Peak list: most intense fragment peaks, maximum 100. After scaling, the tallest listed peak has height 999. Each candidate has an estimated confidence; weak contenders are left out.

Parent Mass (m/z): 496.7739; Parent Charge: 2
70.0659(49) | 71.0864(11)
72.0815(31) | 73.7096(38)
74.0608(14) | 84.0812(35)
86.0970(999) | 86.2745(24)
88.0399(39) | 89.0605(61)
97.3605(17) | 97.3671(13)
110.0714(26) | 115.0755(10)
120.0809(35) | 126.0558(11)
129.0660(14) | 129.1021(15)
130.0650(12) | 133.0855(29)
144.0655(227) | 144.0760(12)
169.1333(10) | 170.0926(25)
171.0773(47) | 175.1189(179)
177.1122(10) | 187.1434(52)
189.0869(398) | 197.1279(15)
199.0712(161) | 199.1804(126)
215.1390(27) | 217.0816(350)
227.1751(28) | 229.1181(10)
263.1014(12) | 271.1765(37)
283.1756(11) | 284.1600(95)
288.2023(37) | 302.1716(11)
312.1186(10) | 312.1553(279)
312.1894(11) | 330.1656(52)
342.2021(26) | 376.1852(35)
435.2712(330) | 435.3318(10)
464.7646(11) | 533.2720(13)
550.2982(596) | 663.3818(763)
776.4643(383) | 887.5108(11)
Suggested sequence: DTLLDFLR, probability 0.99
PTMs: none
Precursor error: -0.6 ppm
Matched intensity: 85%
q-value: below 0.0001
Taxon: Paracoccus denitrificans
Observed mass: 991.533 Da
Matched peaks: Imm-T (74.0608); Imm-L/I (86.0970); a(1) (88.0399); Imm-F (120.0809); y(1) (175.1189); internal-TL-CO (187.1434); a(2) (189.0869); internal-TL-H2O (197.1279); b(2)-H2O (199.0712); internal-LL-CO (199.1804); internal-TL (215.1390); b(2) (217.0816); internal-LL (227.1751); internal-LD (229.1181); internal-DF (263.1014); y(2)-NH3 (271.1765); y(2) (288.2023); a(3) (302.1716); b(3)-H2O (312.1553); b(3) (330.1656); internal-LLD (342.2021); internal-LDF (376.1852); y(3) (435.2712); y(4)-NH3 (533.2720); y(4) (550.2982); y(5) (663.3818); y(6) (776.4643)

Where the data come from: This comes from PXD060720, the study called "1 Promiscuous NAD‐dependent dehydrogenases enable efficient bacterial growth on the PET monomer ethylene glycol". Species of origin: Paracoccus denitrificans SD1. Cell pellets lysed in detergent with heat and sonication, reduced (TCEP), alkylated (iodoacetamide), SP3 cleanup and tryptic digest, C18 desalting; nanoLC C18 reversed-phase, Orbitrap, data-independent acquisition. Recorded for this sample: material: cells. Enzyme used for proteolysis: trypsin. Acquisition details: instrument Orbitrap Exploris 480, fragmentation HCD.